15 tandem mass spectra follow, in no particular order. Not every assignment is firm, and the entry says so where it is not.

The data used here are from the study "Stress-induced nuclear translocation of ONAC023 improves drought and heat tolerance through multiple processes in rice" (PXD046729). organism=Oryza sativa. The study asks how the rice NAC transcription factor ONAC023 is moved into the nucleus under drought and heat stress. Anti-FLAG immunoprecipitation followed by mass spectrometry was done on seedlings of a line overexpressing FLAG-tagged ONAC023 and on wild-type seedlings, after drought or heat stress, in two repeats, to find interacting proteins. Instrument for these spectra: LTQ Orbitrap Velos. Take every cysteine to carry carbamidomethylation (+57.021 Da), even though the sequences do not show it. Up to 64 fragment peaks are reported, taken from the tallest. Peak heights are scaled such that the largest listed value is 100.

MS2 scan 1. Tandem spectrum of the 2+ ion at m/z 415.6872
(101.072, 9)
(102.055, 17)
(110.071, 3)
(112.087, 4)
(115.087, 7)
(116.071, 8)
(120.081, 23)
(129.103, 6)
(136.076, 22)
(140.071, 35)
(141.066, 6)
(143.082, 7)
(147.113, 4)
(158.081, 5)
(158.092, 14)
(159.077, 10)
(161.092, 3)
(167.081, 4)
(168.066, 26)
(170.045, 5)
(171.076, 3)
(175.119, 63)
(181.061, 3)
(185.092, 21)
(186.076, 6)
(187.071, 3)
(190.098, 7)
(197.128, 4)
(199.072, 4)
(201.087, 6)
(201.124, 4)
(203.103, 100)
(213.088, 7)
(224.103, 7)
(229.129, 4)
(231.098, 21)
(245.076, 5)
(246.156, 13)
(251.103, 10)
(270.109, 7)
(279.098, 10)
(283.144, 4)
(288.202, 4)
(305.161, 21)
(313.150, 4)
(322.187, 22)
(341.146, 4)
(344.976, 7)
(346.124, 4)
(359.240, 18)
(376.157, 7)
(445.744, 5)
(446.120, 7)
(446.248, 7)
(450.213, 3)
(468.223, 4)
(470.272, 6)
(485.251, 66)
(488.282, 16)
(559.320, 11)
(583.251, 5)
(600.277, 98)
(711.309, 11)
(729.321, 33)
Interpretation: TEKST[Phospho]GK
Match confidence: tentative, 55%
Close rivals: TEKS[Phospho]TGK, tentative, 40%
Interpreted peaks for the first candidate:
y1 147.113
y5 600.277
y6 729.321
b2 231.098
y1-H2O 129.103
y5-NH3 583.251
y6-H2O 711.309
b2-H2O 213.088
a2 203.103
imm E 102.055

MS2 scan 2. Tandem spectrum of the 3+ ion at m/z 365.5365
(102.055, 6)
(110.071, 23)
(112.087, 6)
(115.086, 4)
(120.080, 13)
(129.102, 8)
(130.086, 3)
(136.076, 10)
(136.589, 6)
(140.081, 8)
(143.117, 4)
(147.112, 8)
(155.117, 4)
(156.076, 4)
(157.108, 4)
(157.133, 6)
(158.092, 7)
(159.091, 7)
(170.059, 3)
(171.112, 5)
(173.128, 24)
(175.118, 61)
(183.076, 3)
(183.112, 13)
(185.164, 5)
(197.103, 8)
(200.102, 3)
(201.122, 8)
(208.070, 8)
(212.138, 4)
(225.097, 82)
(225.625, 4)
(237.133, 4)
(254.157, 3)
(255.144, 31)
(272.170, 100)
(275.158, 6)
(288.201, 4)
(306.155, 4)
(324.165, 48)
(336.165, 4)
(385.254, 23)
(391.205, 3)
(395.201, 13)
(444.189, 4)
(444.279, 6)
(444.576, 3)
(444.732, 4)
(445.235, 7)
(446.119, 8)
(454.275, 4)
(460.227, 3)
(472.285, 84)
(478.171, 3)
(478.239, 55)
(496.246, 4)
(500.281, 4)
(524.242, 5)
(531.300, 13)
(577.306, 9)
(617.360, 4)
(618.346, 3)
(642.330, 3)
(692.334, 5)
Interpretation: VRLT[Phospho]ASLPR picked at isotope +2
Match confidence: fairly confident, 95%
Close rivals: -
Interpreted peaks:
y1 175.118
y2 272.170
y2(2+) 136.589
y3 385.254
y4 472.285
y1-H2O 157.108
y1-NH3 158.092
y2-H2O 254.157
y2-NH3 255.144
y4-H2O 454.275
b2-NH3(2+) 120.080
imm R-NH3 112.087

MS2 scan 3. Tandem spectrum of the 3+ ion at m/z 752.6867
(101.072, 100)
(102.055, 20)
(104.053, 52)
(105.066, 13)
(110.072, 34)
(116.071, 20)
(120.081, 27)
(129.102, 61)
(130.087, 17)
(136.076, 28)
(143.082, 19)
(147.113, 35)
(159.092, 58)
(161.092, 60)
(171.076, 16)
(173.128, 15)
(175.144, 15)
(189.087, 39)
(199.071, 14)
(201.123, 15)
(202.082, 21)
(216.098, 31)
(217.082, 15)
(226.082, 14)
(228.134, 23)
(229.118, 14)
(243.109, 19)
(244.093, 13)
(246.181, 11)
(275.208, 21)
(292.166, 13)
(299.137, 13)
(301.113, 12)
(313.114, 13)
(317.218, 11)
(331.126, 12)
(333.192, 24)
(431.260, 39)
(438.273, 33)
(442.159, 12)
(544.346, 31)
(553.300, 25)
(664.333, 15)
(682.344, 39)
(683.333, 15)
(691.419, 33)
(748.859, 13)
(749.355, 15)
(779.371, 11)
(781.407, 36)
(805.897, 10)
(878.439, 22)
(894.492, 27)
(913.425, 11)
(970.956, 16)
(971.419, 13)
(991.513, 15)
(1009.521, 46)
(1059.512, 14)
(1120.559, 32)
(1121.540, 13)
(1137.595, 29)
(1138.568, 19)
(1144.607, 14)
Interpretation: not identified

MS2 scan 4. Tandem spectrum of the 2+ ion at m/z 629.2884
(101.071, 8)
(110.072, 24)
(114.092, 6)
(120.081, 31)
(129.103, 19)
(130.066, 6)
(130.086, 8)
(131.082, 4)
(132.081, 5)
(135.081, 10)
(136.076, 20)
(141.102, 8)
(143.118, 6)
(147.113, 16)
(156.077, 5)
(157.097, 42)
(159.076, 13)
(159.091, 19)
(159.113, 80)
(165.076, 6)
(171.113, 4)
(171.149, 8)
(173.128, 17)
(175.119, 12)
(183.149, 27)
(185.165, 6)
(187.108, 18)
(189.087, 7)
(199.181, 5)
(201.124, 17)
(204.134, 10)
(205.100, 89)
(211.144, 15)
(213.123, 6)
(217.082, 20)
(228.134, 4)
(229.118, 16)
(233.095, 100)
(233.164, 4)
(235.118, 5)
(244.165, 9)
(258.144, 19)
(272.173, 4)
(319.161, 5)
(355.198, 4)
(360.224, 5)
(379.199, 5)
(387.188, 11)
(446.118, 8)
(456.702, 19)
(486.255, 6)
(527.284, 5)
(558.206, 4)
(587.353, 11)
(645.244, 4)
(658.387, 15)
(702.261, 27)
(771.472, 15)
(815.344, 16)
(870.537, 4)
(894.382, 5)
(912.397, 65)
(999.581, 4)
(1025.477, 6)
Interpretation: no reliable match

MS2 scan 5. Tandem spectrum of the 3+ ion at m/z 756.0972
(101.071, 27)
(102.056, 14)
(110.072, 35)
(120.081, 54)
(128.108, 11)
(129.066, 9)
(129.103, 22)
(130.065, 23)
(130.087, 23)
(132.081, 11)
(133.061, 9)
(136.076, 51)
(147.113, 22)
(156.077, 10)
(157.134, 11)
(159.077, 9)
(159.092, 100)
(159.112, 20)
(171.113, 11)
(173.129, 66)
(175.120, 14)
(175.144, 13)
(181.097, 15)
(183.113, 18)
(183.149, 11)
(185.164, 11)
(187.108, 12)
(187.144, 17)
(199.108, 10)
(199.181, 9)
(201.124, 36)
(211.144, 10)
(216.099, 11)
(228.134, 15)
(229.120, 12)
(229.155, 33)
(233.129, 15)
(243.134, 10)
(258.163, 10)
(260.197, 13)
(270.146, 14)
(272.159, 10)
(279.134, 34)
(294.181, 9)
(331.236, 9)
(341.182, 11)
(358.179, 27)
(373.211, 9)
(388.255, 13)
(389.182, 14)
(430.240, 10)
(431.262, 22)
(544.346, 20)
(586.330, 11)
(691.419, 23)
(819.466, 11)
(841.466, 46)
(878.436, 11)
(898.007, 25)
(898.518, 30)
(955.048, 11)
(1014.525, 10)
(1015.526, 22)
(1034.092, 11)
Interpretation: no reliable match

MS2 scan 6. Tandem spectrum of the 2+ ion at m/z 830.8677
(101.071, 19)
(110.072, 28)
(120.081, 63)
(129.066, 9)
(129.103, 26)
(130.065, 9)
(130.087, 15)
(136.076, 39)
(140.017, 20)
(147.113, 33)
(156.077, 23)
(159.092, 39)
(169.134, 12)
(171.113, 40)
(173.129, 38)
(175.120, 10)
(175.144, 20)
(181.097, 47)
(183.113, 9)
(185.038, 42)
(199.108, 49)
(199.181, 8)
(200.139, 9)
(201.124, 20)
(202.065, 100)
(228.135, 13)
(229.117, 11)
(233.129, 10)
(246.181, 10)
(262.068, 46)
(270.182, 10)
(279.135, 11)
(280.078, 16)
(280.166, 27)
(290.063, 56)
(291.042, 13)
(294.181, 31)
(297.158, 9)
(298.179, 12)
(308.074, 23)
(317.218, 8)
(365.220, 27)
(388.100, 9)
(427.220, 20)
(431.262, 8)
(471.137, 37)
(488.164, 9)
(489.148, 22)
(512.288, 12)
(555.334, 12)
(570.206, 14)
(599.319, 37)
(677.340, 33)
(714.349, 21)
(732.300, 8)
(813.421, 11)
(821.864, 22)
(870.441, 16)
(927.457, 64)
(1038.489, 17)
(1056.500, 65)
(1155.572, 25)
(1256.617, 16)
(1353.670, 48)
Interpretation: no confident match

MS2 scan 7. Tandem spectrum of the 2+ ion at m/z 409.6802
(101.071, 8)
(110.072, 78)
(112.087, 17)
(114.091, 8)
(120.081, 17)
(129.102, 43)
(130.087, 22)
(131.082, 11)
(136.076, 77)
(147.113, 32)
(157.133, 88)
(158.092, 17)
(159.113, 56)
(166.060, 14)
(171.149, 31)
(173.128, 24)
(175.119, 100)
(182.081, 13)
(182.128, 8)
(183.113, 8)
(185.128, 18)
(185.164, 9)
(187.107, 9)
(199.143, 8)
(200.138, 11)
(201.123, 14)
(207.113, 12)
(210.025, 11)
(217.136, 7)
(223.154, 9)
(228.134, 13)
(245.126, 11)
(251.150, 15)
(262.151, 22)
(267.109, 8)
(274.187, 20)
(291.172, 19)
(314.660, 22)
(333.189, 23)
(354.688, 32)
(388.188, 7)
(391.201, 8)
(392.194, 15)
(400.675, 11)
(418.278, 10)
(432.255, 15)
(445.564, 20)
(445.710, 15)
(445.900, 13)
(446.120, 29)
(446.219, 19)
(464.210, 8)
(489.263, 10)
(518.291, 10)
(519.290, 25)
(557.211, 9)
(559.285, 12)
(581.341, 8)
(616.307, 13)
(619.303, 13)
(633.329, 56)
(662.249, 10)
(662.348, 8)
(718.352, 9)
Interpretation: no reliable match

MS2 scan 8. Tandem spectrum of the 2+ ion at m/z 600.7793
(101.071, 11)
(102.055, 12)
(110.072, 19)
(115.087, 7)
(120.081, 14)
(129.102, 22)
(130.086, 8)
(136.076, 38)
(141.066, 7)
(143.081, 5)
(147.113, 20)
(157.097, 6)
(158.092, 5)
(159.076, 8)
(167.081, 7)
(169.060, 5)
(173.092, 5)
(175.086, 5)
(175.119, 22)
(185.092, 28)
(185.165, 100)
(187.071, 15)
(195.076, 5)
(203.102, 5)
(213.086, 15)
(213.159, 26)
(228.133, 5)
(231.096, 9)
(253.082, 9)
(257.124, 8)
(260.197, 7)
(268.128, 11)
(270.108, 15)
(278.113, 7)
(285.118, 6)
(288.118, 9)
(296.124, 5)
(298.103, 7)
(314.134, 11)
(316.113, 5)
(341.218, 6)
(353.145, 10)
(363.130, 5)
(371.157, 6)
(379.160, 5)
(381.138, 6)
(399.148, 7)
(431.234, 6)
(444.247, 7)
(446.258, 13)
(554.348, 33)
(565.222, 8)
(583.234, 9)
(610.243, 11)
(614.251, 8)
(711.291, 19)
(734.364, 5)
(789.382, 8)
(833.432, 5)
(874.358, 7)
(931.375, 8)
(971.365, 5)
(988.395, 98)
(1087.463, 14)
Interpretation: LVTRIS[Phospho]S[Phospho]HK
Match confidence: fairly confident, 85%
Close rivals: LVT[Phospho]RIS[Phospho]SHK, doubtful, 5%; LVT[Phospho]RISS[Phospho]HK, doubtful, 5%
Interpreted peaks for the first candidate:
y1 147.113
y7 988.395
y8 1087.463
b2 213.159
y1-H2O 129.102
y1-NH3 130.086
y6-H3PO4 789.382
y7-NH3 971.365
a2 185.165
imm H 110.072

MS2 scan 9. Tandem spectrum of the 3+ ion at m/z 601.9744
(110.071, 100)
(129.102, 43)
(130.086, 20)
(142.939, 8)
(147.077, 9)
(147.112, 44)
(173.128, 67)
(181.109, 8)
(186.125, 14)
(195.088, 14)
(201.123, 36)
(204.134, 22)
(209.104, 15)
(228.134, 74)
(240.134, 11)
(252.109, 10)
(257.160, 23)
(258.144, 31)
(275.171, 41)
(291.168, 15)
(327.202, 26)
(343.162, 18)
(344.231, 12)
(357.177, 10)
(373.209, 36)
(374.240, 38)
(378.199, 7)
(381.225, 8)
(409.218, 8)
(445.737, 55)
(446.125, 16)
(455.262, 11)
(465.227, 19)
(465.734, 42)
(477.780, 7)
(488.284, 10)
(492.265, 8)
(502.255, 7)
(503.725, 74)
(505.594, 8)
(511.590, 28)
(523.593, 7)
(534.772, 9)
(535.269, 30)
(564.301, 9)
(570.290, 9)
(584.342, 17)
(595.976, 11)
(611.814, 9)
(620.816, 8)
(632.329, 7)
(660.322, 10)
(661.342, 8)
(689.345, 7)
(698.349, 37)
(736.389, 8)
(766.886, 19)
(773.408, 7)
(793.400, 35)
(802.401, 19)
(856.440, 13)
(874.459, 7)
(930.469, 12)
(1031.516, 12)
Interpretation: no reliable match

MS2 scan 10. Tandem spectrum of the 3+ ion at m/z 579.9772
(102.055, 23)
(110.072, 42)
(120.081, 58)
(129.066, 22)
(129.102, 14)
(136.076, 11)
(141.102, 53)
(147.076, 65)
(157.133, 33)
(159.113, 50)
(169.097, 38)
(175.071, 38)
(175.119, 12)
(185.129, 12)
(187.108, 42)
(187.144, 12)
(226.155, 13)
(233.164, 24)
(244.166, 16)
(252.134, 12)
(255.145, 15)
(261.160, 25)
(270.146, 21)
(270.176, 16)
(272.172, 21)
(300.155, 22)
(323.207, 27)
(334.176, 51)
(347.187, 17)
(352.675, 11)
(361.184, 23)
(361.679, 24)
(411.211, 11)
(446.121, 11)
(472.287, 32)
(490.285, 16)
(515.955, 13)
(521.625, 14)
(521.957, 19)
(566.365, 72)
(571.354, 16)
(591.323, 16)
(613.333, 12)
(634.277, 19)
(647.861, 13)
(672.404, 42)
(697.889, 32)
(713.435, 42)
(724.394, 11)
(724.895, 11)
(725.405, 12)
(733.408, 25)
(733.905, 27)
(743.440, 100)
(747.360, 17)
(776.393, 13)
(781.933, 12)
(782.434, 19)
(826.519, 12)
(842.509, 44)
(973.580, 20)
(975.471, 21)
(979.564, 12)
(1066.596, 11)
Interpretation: unknown

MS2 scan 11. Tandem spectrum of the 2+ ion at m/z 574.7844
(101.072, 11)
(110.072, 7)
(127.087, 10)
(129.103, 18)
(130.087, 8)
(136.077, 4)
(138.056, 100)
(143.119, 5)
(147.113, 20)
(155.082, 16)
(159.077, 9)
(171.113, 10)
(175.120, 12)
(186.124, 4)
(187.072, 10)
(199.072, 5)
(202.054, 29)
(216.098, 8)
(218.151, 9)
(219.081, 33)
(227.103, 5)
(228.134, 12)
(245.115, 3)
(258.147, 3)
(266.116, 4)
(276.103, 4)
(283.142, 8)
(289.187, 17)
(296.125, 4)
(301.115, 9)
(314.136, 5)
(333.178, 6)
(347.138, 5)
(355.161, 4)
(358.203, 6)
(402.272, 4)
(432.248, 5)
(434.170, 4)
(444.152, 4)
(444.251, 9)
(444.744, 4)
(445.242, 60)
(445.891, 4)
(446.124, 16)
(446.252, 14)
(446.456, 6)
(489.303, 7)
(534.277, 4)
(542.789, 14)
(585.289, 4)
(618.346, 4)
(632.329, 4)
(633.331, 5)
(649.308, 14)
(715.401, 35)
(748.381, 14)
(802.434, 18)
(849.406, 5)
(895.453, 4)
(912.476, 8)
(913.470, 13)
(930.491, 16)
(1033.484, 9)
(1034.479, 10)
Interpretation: unidentified

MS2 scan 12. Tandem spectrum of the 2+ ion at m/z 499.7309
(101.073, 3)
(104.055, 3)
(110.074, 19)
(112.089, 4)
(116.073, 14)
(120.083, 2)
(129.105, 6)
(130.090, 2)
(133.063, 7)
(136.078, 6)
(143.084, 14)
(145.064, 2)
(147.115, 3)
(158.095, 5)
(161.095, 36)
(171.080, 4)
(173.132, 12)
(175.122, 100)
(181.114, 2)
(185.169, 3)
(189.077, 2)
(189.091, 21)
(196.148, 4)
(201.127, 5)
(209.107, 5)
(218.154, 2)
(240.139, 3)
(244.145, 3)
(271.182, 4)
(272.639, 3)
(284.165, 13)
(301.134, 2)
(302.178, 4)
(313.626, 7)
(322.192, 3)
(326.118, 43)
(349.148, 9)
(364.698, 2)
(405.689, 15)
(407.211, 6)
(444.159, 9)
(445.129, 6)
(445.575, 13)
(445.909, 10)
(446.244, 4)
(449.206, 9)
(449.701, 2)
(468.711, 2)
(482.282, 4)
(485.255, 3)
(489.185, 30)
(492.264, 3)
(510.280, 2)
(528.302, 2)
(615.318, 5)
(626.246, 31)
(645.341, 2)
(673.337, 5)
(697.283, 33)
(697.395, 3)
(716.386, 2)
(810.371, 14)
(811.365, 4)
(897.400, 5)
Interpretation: no reliable match

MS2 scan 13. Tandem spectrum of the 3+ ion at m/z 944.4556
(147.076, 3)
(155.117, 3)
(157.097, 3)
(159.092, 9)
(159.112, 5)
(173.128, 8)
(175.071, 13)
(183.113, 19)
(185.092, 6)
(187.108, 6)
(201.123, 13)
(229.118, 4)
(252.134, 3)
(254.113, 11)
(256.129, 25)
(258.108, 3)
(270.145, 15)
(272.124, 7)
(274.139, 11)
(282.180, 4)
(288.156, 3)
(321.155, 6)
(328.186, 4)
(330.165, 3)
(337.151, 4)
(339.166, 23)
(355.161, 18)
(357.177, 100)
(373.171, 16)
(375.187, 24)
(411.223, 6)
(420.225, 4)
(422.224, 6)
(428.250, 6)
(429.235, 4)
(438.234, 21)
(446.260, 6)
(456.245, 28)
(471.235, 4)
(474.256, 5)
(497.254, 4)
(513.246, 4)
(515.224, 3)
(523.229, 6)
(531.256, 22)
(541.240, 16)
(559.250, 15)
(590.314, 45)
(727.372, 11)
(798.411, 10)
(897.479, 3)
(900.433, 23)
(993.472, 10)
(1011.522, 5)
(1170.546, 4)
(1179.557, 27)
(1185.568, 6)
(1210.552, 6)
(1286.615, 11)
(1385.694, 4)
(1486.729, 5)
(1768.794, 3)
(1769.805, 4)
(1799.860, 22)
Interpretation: not identified

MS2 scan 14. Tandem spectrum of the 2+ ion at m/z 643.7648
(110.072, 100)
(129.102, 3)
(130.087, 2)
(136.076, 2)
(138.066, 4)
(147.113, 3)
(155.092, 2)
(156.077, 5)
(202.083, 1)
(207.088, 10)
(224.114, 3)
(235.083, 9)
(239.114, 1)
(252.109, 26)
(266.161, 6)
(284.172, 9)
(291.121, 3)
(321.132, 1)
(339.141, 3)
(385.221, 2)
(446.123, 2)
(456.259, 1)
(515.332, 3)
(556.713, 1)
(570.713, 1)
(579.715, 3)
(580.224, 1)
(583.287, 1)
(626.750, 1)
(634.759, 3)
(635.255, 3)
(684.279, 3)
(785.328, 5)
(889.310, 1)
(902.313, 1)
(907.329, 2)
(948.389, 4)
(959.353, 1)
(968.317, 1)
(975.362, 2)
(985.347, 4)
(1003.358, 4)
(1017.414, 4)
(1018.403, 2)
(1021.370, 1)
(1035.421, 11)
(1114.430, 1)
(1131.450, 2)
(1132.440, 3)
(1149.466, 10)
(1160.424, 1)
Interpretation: HNSY[Phospho]TDGSAVR
Match confidence: leaning, 80%
Close rivals: HNSYTDGS[Phospho]AVR, doubtful, 5%
Interpreted peaks for the first candidate:
y8 948.389
y9 1035.421
y10 1149.466
b2 252.109
b3 339.141
b10(2+) 556.713
y9-H2O 1017.414
y9-NH3 1018.403
y10-H2O 1131.450
y10-NH3 1132.440
b2-NH3 235.083
b3-H2O 321.132
a2 224.114
precursor-H2O(2+) 634.759
precursor-NH3(2+) 635.255
int. NS 202.083
imm H 110.072
imm Y 136.076

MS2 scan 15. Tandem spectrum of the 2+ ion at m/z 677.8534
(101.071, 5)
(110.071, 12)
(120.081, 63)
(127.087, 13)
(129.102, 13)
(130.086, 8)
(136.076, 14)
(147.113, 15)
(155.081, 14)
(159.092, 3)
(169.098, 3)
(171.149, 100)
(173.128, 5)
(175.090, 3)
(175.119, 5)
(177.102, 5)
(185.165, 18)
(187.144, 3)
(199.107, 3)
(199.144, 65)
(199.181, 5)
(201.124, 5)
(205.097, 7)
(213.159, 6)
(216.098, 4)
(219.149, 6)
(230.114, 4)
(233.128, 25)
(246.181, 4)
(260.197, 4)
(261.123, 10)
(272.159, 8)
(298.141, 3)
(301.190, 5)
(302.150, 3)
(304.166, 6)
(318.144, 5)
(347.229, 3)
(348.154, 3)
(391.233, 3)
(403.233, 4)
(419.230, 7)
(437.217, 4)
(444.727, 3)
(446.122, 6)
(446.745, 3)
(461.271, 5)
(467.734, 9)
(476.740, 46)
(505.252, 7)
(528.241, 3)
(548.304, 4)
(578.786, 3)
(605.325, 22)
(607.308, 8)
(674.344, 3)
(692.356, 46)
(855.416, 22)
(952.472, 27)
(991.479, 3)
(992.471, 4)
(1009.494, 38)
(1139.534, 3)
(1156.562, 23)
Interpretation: no reliable match